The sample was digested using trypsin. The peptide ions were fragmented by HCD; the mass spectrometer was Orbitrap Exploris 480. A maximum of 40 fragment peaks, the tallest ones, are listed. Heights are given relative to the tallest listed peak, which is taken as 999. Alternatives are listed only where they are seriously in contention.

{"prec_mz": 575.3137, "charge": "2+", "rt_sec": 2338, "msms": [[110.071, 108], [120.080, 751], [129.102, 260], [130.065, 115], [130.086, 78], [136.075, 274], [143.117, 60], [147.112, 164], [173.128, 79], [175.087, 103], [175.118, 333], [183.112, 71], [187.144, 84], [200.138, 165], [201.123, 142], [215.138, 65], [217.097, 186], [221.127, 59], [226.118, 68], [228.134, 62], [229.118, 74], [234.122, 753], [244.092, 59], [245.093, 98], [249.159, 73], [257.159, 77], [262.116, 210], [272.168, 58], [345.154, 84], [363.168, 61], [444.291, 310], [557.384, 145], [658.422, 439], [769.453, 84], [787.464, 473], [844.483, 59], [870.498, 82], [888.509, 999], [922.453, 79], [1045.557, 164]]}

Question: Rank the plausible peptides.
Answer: NFTETIGIVR
Est. probability: 99%

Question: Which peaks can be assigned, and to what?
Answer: 120.080 (Imm-F); 175.118 (y1); 187.144 (int TI-CO); 215.138 (int TI); 234.122 (a2); 245.093 (b2-NH3); 257.159 (y2-NH3); 262.116 (b2); 345.154 (b3-H2O); 363.168 (b3); 444.291 (y4); 658.422 (y6); 769.453 (y7-H2O); 787.464 (y7); 870.498 (y8-H2O); 888.509 (y8)